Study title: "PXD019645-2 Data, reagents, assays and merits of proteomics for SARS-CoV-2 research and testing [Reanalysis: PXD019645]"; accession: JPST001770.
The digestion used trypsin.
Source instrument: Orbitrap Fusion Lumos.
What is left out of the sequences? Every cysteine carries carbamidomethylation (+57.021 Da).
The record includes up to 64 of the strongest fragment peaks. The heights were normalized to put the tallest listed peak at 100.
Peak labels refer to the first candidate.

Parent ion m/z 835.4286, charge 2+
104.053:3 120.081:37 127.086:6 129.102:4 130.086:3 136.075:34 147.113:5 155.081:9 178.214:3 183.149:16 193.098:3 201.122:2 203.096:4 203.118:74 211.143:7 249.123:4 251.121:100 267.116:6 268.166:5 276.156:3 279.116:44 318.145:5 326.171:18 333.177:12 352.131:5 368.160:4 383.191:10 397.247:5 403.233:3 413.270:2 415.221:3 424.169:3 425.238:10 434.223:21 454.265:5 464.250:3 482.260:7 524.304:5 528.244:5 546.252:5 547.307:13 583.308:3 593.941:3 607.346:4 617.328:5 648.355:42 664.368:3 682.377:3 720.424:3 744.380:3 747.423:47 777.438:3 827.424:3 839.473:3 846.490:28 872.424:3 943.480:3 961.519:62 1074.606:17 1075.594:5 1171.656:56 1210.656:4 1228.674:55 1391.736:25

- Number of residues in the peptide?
  15 amino acid residues.

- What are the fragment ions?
  147.113,y(1)
276.156,y(2)
333.177,y(3)
434.223,y(4)
547.307,y(5)
648.355,y(6)
747.423,y(7)
846.490,y(8)
961.519,y(9)
1074.606,y(10)
1171.656,y(11)
1228.674,y(12)
1391.736,y(13)
279.116,b(2)
129.102,y(1)-H2O
130.086,y(1)-NH3
1210.656,y(12)-H2O
424.169,b(3)-H2O
251.121,a(2)
127.086,GP-CO internal
155.081,GP internal
183.149,PL-CO internal
201.122,VT internal
211.143,PL internal
268.166,GPL internal
318.145,YGP internal
326.171,PLD internal
352.131,MYG internal
383.191,GPLD internal
415.221,DVVT internal
425.238,PLDV internal
524.304,PLDVV internal
104.053,Imm-M
120.081,Imm-F
136.075,Imm-Y

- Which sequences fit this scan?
  FMYGPLDVVTLTGEK
Confidence: 99%

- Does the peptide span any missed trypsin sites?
  Missed cleavages: none.

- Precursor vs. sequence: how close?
  Theory gives m/z 835.4289; the error is then -0.4 ppm.

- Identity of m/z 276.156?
  The m/z 276.156 peak is y(2), meaning the last 2 residues (EK), charge 1+.